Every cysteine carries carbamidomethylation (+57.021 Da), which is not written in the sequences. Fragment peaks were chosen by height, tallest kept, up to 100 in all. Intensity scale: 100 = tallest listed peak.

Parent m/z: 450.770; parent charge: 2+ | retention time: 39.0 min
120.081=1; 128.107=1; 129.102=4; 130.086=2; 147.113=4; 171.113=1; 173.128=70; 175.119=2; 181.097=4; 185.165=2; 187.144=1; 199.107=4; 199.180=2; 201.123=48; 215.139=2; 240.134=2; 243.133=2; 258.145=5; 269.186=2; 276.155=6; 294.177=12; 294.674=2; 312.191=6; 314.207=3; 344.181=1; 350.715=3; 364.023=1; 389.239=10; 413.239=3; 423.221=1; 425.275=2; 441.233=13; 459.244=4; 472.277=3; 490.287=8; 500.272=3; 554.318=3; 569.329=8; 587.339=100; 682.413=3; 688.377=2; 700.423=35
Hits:
1. SLIPTLEK - good, 90%
Mods: none; Calculated mass: 899.5328 Da; Matched intensity: 92%; Neutral mass: 899.525 Da
Fragment assignments:
- y(5), 587.339
- a(2), 173.128
- b(2), 201.123
- y(6), 700.423
- internal-PTLE, 441.233
- y(5)++, 294.177
- y(3), 389.239
- y(4), 490.287
- y(5)-H2O, 569.329
- y(2), 276.155
- internal-IPT, 312.191
- y(2)-H2O, 258.145
- internal-PT-H2O, 181.097
- y(1), 147.113
- internal-PT, 199.107
- y(1)-H2O, 129.102
- b(3), 314.207
- y(6)++, 350.715
- y(6)-H2O, 682.413
- y(4)-H2O, 472.277
- internal-LE, 243.133
- internal-TL, 215.139
- y(1)-NH3, 130.086
- internal-LIPT, 425.275
- internal-PT-CO, 171.113
- internal-TLE, 344.181
- internal-TL-CO, 187.144

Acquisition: Organism(s): Homo sapiens. Protease for the digest: trypsin. Note that fragmentation was by HCD.